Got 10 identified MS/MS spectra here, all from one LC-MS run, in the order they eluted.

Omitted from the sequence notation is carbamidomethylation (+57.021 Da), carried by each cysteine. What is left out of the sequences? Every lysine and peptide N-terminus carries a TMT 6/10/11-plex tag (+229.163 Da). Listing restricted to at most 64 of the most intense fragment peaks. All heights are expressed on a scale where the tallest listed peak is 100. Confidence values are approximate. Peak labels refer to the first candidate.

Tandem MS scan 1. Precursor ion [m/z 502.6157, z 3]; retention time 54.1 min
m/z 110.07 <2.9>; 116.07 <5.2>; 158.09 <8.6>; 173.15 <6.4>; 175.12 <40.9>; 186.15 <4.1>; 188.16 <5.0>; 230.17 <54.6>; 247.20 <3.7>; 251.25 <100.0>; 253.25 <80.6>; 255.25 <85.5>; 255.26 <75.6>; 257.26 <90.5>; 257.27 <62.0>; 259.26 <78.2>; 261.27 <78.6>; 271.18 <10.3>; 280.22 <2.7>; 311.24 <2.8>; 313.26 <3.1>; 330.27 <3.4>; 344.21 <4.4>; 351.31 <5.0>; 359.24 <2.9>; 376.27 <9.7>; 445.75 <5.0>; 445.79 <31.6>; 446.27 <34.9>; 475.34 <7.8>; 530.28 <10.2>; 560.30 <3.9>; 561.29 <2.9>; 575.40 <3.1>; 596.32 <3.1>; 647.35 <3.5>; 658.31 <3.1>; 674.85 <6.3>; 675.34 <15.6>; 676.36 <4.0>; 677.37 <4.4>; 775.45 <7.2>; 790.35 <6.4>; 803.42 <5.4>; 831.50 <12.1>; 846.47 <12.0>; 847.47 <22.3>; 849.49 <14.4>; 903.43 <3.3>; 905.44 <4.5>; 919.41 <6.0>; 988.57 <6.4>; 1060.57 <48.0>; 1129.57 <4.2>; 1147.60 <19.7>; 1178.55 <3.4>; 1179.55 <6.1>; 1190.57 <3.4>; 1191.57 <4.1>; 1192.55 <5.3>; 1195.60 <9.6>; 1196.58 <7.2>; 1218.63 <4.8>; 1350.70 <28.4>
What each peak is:
175.12: y1
359.24: y3
446.27: y4
561.29: y5
675.34: y6
919.41: y8
831.50: b3
1060.57: b5
1147.60: b6
1218.63: b7
158.09: y1-NH3
271.18: y2-NH3
658.31: y6-NH3
230.17: tag ion
Top hit: KEDNDSALR [0.99]
Calculated monoisotopic mass: 1504.8251 Da | Order not fixed by the main ion series: E2-D3

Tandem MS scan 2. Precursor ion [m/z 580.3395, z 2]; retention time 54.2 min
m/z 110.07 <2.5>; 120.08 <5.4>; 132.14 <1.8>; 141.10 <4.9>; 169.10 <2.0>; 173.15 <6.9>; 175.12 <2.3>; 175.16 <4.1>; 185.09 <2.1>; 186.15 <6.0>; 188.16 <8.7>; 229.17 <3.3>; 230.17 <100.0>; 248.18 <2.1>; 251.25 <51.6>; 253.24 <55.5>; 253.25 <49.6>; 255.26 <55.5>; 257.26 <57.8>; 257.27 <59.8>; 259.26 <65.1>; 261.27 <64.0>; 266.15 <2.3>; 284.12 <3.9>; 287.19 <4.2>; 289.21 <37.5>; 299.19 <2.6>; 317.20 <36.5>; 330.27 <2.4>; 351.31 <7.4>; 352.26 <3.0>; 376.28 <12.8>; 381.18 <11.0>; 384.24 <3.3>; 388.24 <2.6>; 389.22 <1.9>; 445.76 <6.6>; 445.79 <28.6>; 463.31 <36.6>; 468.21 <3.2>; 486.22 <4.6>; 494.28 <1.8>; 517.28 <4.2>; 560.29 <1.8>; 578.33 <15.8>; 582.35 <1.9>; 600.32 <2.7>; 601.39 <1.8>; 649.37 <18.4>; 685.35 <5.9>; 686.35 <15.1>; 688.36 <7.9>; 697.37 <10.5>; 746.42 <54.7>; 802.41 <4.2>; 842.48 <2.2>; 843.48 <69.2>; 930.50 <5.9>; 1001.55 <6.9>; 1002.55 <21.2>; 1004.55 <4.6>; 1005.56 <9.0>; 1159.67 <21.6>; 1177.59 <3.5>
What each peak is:
376.28: y1
463.31: y2
578.33: y3
649.37: y4
746.42: y5
843.48: y6
317.20: b1
582.35: b4
697.37: b5
289.21: a1
1159.67: p
266.15: PPA internal
284.12: PAD internal
381.18: PPAD internal
468.21: PPADS internal
230.17: tag ion
Top hit: SPPADSK [0.99]
Calculated monoisotopic mass: 1158.6650 Da | Order not fixed by the main ion series: none

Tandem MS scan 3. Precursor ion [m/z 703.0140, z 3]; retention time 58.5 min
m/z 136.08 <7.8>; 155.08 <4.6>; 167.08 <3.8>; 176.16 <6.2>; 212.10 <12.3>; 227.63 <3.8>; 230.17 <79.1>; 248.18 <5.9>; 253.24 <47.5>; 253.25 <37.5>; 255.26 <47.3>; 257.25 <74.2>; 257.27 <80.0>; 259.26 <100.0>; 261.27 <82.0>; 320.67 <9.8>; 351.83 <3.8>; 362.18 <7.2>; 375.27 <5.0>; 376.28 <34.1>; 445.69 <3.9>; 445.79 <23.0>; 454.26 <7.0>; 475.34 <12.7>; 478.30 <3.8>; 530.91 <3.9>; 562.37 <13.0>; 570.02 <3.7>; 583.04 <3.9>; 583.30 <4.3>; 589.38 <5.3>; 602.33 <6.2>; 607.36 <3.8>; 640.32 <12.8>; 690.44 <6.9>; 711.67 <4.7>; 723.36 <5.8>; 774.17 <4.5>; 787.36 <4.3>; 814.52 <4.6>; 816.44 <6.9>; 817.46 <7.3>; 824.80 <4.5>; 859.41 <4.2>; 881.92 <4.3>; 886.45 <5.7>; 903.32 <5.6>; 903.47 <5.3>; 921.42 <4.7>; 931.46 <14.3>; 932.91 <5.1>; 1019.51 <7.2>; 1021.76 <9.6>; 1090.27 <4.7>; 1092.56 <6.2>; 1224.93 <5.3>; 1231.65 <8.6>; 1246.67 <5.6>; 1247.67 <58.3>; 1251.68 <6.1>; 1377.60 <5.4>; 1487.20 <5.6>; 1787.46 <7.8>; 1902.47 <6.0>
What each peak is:
376.28: y1
475.34: y2
589.38: y3
817.46: y5
454.26: b2
227.63: b2(2+)
583.30: b3
640.32: b4
320.67: b4(2+)
787.36: b5
723.36: b5-CH4SO
136.08: immonium Y
230.17: tag ion
Top hit: SHEGM[+15.9949]PNYENNNVK [0.90]
Calculated monoisotopic mass: 2106.0206 Da | Order not fixed by the main ion series: S1-H2, P6-E9

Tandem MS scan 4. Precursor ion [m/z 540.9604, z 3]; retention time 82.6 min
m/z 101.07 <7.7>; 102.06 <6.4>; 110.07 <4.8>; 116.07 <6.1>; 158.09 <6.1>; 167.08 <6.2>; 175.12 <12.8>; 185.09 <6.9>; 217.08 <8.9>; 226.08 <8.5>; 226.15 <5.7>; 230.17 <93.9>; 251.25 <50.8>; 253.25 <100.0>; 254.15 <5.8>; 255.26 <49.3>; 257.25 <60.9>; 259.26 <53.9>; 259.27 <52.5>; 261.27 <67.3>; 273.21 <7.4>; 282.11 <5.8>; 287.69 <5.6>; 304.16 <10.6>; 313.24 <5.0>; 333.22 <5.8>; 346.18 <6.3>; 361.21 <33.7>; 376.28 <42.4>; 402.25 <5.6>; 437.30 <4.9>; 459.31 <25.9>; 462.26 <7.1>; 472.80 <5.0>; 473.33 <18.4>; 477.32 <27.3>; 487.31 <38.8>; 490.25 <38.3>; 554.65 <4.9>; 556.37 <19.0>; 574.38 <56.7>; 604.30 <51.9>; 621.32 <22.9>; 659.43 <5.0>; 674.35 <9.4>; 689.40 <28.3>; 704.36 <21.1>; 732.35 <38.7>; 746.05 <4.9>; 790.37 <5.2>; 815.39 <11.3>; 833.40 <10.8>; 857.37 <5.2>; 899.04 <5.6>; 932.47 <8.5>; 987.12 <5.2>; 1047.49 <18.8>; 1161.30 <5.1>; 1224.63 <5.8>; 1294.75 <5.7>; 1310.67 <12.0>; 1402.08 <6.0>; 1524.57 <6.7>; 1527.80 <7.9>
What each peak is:
376.28: y1
477.32: y2
574.38: y3
287.69: y3(2+)
689.40: y4
361.21: b1
490.25: b2
604.30: b3
732.35: b4
833.40: b5
932.47: b6
1047.49: b7
459.31: y2-H2O
556.37: y3-H2O
815.39: b5-H2O
333.22: a1
462.26: a2
704.36: a4
101.07: immonium Q
102.06: immonium E
230.17: tag ion
Top hit: MENQTVDPTK [0.99]
Calculated monoisotopic mass: 1619.8595 Da | Order not fixed by the main ion series: none

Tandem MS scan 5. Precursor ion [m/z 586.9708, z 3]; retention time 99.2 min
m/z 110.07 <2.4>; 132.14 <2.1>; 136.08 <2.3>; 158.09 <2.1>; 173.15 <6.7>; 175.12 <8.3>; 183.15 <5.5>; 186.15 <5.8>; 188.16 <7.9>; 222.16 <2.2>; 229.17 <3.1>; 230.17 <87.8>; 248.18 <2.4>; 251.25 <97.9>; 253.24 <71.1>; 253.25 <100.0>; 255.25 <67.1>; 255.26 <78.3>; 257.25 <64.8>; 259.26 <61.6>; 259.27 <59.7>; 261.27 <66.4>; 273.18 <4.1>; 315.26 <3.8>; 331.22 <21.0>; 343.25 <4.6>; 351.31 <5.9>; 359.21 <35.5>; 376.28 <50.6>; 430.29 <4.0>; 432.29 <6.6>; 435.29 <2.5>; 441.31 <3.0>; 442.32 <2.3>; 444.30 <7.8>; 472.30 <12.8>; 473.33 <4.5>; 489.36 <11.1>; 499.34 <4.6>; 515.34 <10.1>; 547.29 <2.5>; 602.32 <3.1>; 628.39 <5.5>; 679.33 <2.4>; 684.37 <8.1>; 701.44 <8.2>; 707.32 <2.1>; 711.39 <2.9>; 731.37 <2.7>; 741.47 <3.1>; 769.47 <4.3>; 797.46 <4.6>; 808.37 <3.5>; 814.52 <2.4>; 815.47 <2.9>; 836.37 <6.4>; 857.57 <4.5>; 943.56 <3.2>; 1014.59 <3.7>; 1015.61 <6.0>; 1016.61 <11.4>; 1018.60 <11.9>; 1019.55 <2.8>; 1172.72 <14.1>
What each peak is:
376.28: y1
711.39: y4
547.29: b3
707.32: b4
836.37: b5
679.33: a4
808.37: a5
136.08: immonium Y
230.17: tag ion
Top hit: STECEIVGYDK [0.85] or anything else [0.15]
Calculated monoisotopic mass: 1757.8911 Da | Order not fixed by the main ion series: S1-E3, I6-V7, G8-D10

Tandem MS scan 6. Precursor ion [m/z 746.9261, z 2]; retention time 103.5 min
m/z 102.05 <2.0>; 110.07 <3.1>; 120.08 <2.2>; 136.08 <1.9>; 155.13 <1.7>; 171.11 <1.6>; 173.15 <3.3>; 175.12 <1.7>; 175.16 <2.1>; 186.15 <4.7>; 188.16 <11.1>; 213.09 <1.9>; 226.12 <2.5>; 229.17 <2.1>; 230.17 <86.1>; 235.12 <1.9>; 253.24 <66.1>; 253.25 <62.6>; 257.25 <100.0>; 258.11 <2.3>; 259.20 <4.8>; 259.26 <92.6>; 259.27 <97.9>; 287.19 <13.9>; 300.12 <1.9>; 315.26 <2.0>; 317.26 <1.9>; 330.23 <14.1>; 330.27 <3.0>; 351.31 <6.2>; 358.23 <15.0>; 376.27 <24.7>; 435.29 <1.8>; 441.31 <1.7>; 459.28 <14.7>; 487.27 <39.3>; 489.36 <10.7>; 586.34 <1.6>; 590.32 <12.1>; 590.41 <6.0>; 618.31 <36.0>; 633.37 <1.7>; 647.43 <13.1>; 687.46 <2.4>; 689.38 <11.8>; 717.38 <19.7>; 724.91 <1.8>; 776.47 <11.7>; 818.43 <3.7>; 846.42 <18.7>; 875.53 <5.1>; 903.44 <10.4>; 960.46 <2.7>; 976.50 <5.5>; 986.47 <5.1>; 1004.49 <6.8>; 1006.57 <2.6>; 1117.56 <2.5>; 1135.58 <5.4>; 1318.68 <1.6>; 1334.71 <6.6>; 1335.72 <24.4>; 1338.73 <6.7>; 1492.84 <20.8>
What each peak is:
376.27: y1
489.36: y2
590.41: y3
647.43: y4
776.47: y5
875.53: y6
1006.57: y7
287.19: b1
358.23: b2
487.27: b3
618.31: b4
717.38: b5
846.42: b6
903.44: b7
1004.49: b8
1117.56: b9
259.20: a1
330.23: a2
459.28: a3
590.32: a4
689.38: a5
818.43: a6
976.50: a8
1492.84: p
102.05: immonium E
230.17: tag ion
Top hit: GAEMVEGTLK [0.99]
Calculated monoisotopic mass: 1491.8373 Da | Order not fixed by the main ion series: none

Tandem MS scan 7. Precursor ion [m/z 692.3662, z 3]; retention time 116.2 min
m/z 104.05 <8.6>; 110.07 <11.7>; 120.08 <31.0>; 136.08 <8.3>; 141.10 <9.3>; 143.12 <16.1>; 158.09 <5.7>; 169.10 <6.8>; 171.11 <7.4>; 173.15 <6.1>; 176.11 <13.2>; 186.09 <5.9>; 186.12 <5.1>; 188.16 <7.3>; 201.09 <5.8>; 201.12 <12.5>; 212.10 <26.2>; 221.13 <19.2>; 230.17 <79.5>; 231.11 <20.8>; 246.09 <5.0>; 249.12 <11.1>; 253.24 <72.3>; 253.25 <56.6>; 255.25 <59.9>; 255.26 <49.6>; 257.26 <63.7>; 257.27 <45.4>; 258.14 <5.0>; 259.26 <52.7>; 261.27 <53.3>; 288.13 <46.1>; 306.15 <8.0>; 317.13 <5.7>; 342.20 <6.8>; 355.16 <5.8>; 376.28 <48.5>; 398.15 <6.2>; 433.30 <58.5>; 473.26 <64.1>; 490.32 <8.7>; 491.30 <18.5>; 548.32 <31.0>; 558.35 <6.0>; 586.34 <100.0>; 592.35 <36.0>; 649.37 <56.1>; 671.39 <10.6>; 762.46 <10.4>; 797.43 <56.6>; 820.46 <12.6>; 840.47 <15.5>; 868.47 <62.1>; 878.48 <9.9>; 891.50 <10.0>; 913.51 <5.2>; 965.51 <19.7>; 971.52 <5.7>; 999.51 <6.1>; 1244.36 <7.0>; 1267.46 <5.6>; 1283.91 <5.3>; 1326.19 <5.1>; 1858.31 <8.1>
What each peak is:
376.28: y1
491.30: y2
592.35: y3
820.46: y5
891.50: y6
473.26: b2
586.34: b3
797.43: b5
868.47: b6
999.51: b7
558.35: a3
840.47: a6
971.52: a7
317.13: NAM internal
104.05: immonium M
230.17: tag ion
Top hit: QDLPNAMNAAEVTDK [0.99]
Calculated monoisotopic mass: 2074.0770 Da | Order not fixed by the main ion series: Q1-D2, P4-N5, N8-A9, E11-V12

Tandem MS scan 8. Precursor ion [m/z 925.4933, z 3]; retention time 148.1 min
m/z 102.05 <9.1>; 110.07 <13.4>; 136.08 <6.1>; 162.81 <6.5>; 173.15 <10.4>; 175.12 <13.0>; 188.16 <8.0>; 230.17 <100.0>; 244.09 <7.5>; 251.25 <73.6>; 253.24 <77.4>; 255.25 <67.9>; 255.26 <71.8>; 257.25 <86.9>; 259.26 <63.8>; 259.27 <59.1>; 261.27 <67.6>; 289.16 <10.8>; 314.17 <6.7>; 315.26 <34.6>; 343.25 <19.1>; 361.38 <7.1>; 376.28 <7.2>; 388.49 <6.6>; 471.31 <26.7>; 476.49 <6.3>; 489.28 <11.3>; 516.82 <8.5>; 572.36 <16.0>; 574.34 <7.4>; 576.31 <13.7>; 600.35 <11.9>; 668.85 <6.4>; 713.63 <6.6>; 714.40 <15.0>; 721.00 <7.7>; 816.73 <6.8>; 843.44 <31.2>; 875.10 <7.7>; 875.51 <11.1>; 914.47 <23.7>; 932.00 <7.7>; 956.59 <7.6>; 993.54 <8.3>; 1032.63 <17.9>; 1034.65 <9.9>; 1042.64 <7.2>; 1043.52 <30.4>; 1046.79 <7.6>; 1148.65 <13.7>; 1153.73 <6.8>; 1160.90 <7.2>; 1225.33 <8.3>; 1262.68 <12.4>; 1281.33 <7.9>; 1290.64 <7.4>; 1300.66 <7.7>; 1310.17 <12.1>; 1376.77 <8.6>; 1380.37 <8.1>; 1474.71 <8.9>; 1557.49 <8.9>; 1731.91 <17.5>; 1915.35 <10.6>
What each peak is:
175.12: y1
289.16: y3
489.28: y5
576.31: y6
1032.63: y8
516.82: y8(2+)
574.34: y9(2+)
1262.68: y10
343.25: b1
471.31: b2
600.35: b3
714.40: b4
843.44: b5
914.47: b6
1043.52: b7
1300.66: b20(2+)
315.26: a1
572.36: a3
314.17: AEL internal
102.05: immonium E
230.17: tag ion
Top hit: IQENEAELNEIDDKVSSLGGR [0.99]
Calculated monoisotopic mass: 2773.4500 Da | Order not fixed by the main ion series: L8-I11, K14-V15, S17-L18

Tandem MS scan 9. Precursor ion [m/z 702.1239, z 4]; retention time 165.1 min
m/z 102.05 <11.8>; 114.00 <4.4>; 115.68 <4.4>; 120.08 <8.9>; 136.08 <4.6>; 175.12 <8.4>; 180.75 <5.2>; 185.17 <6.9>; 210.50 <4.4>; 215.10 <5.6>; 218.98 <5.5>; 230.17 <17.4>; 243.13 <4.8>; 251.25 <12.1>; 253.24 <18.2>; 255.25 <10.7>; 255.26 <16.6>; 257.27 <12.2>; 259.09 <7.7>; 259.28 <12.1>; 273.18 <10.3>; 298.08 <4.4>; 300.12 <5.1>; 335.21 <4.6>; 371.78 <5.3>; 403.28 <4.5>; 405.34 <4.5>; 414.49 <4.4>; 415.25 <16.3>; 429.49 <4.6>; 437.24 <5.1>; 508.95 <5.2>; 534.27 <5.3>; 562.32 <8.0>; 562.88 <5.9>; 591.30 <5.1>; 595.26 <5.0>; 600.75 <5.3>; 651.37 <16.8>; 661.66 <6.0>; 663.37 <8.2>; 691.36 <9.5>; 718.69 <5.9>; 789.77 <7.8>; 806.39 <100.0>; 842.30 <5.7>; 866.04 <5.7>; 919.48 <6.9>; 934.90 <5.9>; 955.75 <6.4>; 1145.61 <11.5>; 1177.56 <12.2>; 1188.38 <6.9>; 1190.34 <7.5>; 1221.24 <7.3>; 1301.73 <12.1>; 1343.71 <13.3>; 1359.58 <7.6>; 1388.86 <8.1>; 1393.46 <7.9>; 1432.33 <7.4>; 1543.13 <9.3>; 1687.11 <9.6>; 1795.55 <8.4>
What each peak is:
175.12: y1
1301.73: y9
651.37: y9(2+)
415.25: b2
562.32: b3
691.36: b4
806.39: b5
919.48: b6
1177.56: b8
663.37: a4
300.12: PDS internal
102.05: immonium E
120.08: immonium F
230.17: tag ion
Top hit: GQFEDLEELVDPDSVEEIKR [0.90]
Calculated monoisotopic mass: 2804.4486 Da | Order not fixed by the main ion series: G1-Q2, L9-D11, P12-K19

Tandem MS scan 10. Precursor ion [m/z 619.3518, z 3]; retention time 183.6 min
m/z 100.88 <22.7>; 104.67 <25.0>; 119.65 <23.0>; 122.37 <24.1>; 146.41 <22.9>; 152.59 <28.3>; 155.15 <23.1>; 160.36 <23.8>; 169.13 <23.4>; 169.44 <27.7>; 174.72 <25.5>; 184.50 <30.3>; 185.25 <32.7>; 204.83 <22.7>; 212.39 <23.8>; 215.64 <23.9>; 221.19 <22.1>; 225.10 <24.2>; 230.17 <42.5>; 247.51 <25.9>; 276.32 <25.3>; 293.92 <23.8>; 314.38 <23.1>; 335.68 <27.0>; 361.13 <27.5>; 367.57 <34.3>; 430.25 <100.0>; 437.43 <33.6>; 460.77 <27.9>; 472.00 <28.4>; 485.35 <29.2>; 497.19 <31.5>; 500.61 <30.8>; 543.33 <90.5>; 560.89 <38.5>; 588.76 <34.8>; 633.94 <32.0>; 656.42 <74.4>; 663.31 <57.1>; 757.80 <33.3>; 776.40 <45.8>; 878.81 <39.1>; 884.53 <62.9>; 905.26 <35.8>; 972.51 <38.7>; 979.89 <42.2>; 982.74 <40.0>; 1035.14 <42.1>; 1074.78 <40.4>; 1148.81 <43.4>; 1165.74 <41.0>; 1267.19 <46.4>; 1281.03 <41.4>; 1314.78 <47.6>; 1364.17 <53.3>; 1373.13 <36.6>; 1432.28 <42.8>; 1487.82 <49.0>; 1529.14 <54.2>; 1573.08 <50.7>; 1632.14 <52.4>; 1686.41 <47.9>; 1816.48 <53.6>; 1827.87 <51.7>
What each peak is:
663.31: y5
776.40: y6
972.51: y8
430.25: b2
543.33: b3
656.42: b4
884.53: b6
230.17: tag ion
Top hit: EAIIIDPVIEMVER [0.90]
Calculated monoisotopic mass: 1855.0328 Da | Order not fixed by the main ion series: E1-A2, I5-D6, P7-V8, E10-R14

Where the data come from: Derived from Mytilus galloprovincialis. Recorded for this sample: material: oocytes; multiplexed conditions: seawater control, DMSO 1.5 M, ethylene glycol 1.5 M, each cryoprotectant with flash freezing or monitored slow freezing; fraction: 3. The protein sample was treated with trypsin for digestion. Mass spectrometer used: LTQ Orbitrap Elite.